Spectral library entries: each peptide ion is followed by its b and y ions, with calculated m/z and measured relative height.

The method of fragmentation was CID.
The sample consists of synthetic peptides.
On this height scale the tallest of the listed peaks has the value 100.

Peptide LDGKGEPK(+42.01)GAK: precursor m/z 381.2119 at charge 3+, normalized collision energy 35
- 229.12 [9] = b2
- 271.67 [12] = y5(2+)
- 275.17 [4] = y3
- 300.65 [3] = b6(2+)
- 428.75 [1] = y8(2+)
- 434.23 [2] = b8(2+)
- 457.26 [63] = y9(2+)
- 498.26 [1] = b10(2+)
- 514.77 [100] = y10(2+)
- 542.33 [5] = y5
- 600.30 [3] = b6
- 728.39 [2] = y7

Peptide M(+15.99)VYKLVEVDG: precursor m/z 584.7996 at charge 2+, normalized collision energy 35
- 191.07 [18] = y2
- 247.11 [9] = b2
- 290.13 [14] = y3
- 326.18 [9] = b5(2+)
- 410.17 [9] = b3
- 419.18 [23] = y4
- 440.24 [27] = b7(2+)
- 489.77 [91] = b8(2+)
- 511.28 [9] = y9(2+)
- 518.25 [14] = y5
- 538.27 [14] = b4
- 547.28 [100] = b9(2+)
- 631.33 [5] = y6
- 651.35 [18] = b5
- 750.42 [64] = b6
- 759.42 [9] = y7
- 879.46 [73] = b7
- 922.49 [23] = y8
- 978.53 [73] = b8
- 1021.56 [5] = y9

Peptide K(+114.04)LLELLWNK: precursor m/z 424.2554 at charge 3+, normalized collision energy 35
- 147.11 [1] = y1
- 224.12 [6] = y3(2+)
- 235.16 [5] = b3(2+)
- 261.16 [12] = y2
- 280.66 [25] = y4(2+)
- 299.68 [12] = b4(2+)
- 337.21 [18] = y5(2+)
- 356.23 [37] = b2
- 401.73 [12] = y6(2+)
- 412.77 [92] = b6(2+)
- 447.24 [100] = y3
- 458.27 [9] = y7(2+)
- 469.31 [9] = b3
- 505.81 [8] = b7(2+)
- 514.81 [6] = y8(2+)
- 560.32 [38] = y4
- 562.83 [4] = b8(2+)
- 598.36 [27] = b4
- 673.40 [11] = y5
- 711.44 [29] = b5
- 802.45 [5] = y6
- 824.52 [3] = b6

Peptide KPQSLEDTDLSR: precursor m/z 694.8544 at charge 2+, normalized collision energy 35
- 226.15 [14] = b2
- 262.15 [3] = y2
- 354.21 [5] = b3
- 375.24 [47] = y3
- 441.25 [3] = b4
- 490.26 [5] = y4
- 507.74 [2] = b9(2+)
- 554.33 [10] = b5
- 564.28 [2] = b10(2+)
- 582.28 [3] = y10(2+)
- 591.31 [61] = y5
- 630.81 [100] = y11(2+)
- 683.37 [9] = b6
- 706.34 [22] = y6
- 798.40 [38] = b7
- 835.38 [31] = y7
- 899.45 [3] = b8
- 948.46 [19] = y8
- 1014.47 [39] = b9
- 1035.50 [66] = y9
- 1127.56 [5] = b10
- 1163.55 [21] = y10
- 1214.59 [5] = b11
- 1260.61 [26] = y11

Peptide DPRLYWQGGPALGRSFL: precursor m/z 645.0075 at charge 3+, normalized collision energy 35
- 279.17 [2] = y2
- 346.71 [1] = y6(2+)
- 366.20 [3] = y3
- 369.19 [2] = b3
- 416.21 [3] = b6(2+)
- 430.75 [41] = y8(2+)
- 459.26 [7] = y9(2+)
- 480.24 [11] = b7(2+)
- 482.27 [2] = b4
- 487.77 [5] = y10(2+)
- 508.75 [3] = b8(2+)
- 522.30 [5] = y4
- 537.26 [30] = b9(2+)
- 551.80 [6] = y11(2+)
- 579.32 [68] = y5
- 585.79 [3] = b10(2+)
- 621.31 [18] = b11(2+)
- 677.85 [100] = b12(2+)
- 692.41 [15] = y6
- 706.36 [8] = b13(2+)
- 726.38 [3] = y13(2+)
- 763.45 [4] = y7
- 782.92 [1] = y14(2+)
- 784.41 [12] = b14(2+)
- 827.93 [16] = b15(2+)
- 831.41 [4] = b6
- 860.50 [16] = y8
- 901.46 [61] = b16(2+)
- 917.52 [3] = y9
- 959.47 [5] = b7
- 974.54 [10] = y10
- 1016.49 [3] = b8
- 1073.52 [13] = b9
- 1102.60 [3] = y11